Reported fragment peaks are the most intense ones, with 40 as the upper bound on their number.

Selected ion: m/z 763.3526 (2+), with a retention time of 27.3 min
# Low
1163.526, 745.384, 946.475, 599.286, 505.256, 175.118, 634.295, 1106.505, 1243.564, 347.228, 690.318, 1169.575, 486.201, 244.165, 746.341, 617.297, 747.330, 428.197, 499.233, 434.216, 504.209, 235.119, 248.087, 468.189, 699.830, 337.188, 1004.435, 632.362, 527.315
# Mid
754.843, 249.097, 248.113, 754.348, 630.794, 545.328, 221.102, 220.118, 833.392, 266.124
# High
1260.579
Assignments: 175.118 (y1); 235.119 (internal HP); 248.113 (b2-H2O); 249.097 (b2-NH3); 266.124 (b2); 428.197 (internal PGC(cam)L); 434.216 (y3); 499.233 (internal PGC(cam)LA); 505.256 (y4); 630.794 (y11++); 634.295 (y5); 690.318 (y12-H2O++); 746.341 (b7-H2O); 754.348 (precursor-H2O++); 754.843 (precursor-NH3++); 833.392 (y7); 946.475 (y8); 1106.505 (y9); 1163.526 (y10); 1260.579 (y11)
Leading candidate: QHPGC(cam)LAQEAC(cam)VR, firm
PTMs: carbamidomethylation on C5 and carbamidomethylation on C11; Chemical formula: C61H100N22O20S2; Calculated mass: 1524.6926 Da; Observed mass: 1524.691 Da

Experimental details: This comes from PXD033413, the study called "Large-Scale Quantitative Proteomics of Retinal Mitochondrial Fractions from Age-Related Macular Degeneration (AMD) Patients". The analysed material came from Homo sapiens. Experimental condition: material: retinal pigment epithelium, organelle-enriched fraction; clinical group: no AMD (Minnesota Grading System stage 1). The protease used was trypsin. The experiment used Orbitrap Fusion Lumos as its mass spectrometer.